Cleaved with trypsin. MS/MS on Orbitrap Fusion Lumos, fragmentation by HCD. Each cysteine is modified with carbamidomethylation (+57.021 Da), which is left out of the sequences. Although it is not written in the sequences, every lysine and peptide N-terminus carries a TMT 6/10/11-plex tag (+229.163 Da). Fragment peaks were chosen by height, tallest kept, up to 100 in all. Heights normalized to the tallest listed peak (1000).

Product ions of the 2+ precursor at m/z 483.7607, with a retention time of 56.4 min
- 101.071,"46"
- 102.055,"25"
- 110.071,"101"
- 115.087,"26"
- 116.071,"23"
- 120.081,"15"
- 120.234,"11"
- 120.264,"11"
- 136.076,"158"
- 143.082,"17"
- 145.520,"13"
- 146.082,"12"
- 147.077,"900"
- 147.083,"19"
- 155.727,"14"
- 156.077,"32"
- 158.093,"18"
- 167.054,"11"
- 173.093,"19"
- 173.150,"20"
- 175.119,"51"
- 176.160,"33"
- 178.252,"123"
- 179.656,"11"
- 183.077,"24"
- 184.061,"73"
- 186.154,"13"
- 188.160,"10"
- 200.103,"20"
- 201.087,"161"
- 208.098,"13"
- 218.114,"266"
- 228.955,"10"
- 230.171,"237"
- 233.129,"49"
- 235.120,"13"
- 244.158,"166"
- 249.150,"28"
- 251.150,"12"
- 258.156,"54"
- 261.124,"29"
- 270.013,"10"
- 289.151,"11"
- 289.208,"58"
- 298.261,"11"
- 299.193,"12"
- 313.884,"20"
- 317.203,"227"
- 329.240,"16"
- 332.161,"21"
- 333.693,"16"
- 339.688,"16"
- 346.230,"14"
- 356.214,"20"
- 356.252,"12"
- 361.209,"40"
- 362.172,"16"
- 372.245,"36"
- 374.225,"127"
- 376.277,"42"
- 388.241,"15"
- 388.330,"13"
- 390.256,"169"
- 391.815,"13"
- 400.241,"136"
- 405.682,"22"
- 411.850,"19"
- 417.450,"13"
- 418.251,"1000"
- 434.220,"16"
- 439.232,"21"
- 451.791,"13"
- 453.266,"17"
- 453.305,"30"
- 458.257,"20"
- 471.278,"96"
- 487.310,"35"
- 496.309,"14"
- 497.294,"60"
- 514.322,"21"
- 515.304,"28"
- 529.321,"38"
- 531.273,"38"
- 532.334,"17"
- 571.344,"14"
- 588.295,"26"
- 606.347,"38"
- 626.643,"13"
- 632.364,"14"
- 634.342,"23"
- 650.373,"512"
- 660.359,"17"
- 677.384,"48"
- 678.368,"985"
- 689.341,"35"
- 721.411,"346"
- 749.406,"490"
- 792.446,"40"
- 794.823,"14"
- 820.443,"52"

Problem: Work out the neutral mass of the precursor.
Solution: The value is 965.507 Da, the product of (m/z − 1.00728) and 2.

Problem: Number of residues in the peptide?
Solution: Peptide length = 7 residues.

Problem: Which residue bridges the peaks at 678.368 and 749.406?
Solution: Gap: 71.038 | Match: alanine (A) | Residue mass: 71.037

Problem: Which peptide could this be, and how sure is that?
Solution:
#1 STPYAAQ: 98%

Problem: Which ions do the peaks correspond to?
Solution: 101.071 -> imm(Q), 115.087 -> internal AA-28, 136.076 -> imm(Y), 143.082 -> internal AA, 147.077 -> y(1), 200.103 -> y(2)-18, 201.087 -> y(2)-17, 218.114 -> y(2), 230.171 -> whole tag, 233.129 -> internal PY-28, 261.124 -> internal PY, 289.151 -> y(3), 289.208 -> a(1), 317.203 -> b(1), 332.161 -> internal PYA, 362.172 -> internal TPY, 390.256 -> a(2), 400.241 -> b(2)-18, 418.251 -> b(2), 487.310 -> a(3), 497.294 -> b(3)-18, 515.304 -> b(3), 650.373 -> a(4), 660.359 -> b(4)-18, 678.368 -> b(4), 721.411 -> a(5), 749.406 -> b(5), 792.446 -> a(6), 820.443 -> b(6)

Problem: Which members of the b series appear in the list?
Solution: b1, b2, b3, b4, b5 and b6.